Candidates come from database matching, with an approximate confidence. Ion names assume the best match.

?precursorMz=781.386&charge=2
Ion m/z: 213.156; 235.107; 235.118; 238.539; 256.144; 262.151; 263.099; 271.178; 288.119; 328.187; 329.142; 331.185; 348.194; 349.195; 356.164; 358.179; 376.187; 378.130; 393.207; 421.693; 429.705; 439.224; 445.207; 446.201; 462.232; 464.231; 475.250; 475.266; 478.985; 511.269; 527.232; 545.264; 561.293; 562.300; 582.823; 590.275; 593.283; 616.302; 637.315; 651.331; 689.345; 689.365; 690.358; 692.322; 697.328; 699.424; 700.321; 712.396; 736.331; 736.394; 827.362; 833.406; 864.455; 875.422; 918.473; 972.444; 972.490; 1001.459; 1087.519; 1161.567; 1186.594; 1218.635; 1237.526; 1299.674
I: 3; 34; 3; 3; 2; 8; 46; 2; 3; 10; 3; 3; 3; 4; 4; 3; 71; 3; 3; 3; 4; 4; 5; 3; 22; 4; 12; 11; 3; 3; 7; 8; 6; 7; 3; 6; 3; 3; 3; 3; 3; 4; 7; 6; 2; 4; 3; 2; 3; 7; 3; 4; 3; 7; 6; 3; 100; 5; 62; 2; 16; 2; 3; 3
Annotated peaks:
y_2 +SR 262.151
y_4 +AE 462.232
y_5 +V 561.293
y_6 +Q 689.365
y_7 +W 875.422
y_8 +P 972.490
y_9 +D 1087.519
y_10 +V 1186.594
y_11 +L 1299.674
b_2 +DF 263.099
b_3 +L 376.187
b_4 +V 475.250
b_5 +D 590.275
b_8 +PWQ 1001.459
y_4-NH3 445.207
y_7-NH3²⁺ 429.705
b_3-H2O 358.179
a_2 235.107
a_3 348.194
internal AES 288.119
internal LVD 328.187
internal PWQV 511.269
Interpretation: DFLVDPWQVAESR - 99%
Matched intensity: 73% | Backbone bonds with an ion: 9 of 12 | From protein: Indole-3-glycerol phosphate synthase (trpC, B8GWP9) | Protein positions: 122-134 | Protein's organism: Caulobacter vibrioides

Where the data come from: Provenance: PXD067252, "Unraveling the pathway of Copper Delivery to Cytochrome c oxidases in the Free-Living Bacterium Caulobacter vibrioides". The sample derives from Caulobacter vibrioides NA1000. Sample conditions: strain: NA1000; material: whole cells. Digestion enzyme: trypsin. Instrument | timsTOF Pro.